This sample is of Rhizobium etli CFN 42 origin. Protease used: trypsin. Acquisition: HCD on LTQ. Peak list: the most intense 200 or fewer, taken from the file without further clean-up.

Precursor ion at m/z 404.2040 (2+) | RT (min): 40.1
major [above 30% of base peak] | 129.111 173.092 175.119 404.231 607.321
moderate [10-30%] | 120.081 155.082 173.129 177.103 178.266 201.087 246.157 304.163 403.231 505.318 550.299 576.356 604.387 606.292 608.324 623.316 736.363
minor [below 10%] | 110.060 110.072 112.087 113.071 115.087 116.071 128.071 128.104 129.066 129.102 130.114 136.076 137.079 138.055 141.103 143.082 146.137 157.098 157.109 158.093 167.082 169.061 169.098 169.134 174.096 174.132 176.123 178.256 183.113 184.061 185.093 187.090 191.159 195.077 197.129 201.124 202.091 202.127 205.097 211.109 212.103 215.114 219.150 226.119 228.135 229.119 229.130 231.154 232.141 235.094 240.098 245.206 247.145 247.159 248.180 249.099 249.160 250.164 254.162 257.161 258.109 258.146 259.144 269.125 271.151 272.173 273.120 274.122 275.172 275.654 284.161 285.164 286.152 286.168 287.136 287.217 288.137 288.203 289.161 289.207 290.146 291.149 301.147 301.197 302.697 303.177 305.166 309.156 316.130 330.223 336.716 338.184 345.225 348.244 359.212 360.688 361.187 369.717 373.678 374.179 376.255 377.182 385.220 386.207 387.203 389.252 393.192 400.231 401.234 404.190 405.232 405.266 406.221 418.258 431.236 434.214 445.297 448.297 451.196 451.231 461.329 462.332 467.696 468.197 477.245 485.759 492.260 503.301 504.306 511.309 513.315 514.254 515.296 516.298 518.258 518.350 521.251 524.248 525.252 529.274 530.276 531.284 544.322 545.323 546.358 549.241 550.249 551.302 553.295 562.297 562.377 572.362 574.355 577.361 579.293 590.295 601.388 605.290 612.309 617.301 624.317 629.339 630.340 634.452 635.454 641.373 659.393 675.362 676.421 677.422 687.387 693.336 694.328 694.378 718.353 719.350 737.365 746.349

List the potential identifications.
AEGFVER (high)

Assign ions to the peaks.
175.119 (y1 +R), 304.163 (y2 +E), 550.299 (y4 +FV), 275.654 (y4++), 607.321 (y5 +G), 736.363 (y6 +E), 201.087 (b2 +AE), 258.109 (b3 +G), 157.109 (y1-H2O), 158.093 (y1-NH3), 286.152 (y2-H2O), 287.136 (y2-NH3), 385.220 (y3-H2O), 386.207 (y3-NH3), 590.295 (y5-NH3), 718.353 (y6-H2O), 240.098 (b3-H2O), 173.092 (a2), 177.103 (int GF-CO), 201.124 (int VE-CO), 205.097 (int GF), 211.109 (int VE-H2O), 219.150 (int FV-CO), 229.119 (int VE), 247.145 (int FV), 112.087 (immonium R-NH3), 120.081 (immonium F), 174.096 (a2 iso1), 176.123 (y1 iso1), 202.091 (b2 iso1), 288.137 (y2-NH3 iso1), 305.166 (y2 iso1), 551.302 (y4 iso1), 608.324 (y5 iso1), 737.365 (y6 iso1)

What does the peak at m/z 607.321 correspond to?
The ion observed at m/z 607.321 is y5. It represents the last 5 residues (GFVER), charge 1+.